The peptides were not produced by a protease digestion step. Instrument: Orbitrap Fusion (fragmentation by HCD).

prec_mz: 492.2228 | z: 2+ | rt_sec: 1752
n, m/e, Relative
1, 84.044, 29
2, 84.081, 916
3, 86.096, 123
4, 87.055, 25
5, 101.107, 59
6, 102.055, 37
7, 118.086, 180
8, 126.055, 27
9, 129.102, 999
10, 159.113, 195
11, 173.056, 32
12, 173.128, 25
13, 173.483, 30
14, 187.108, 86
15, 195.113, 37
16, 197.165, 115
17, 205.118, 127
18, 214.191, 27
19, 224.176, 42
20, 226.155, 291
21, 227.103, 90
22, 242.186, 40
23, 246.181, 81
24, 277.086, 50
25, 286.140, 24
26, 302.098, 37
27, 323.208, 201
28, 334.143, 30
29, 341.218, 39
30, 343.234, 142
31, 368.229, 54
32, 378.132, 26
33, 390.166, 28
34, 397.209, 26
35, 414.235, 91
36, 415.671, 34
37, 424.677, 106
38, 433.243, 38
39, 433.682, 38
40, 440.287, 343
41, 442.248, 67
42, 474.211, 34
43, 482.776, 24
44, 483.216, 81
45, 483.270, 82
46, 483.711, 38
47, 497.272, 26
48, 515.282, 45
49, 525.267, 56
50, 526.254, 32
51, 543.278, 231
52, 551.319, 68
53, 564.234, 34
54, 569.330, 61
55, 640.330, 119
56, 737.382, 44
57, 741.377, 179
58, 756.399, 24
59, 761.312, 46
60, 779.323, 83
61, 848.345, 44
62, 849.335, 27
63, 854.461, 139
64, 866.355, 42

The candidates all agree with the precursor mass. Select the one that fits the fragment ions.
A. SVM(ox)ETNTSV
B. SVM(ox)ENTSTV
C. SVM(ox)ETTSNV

A, sequence SVM(ox)ETNTSV.

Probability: 99%
Annotation: 84.044 -> Imm-E-H2O, 87.055 -> Imm-N, 102.055 -> Imm-E, 118.086 -> y1, 159.113 -> a2, 187.108 -> b2, 205.118 -> y2, 334.143 -> b3, 483.216 -> parent-H2O 2+, 483.711 -> parent-NH3 2+, 564.234 -> b5, 761.312 -> b7-H2O, 779.323 -> b7, 848.345 -> b8-H2O, 849.335 -> b8-NH3, 866.355 -> b8
Looks chimeric with: KIGDEPPKV [z=2] - 242.186 -> b2, 246.181 -> y2, 343.234 -> y3, 414.235 -> b4, 440.287 -> y4, 543.278 -> b5, 569.330 -> y5, 640.330 -> b6, 737.382 -> b7, 741.377 -> y7, 854.461 -> y8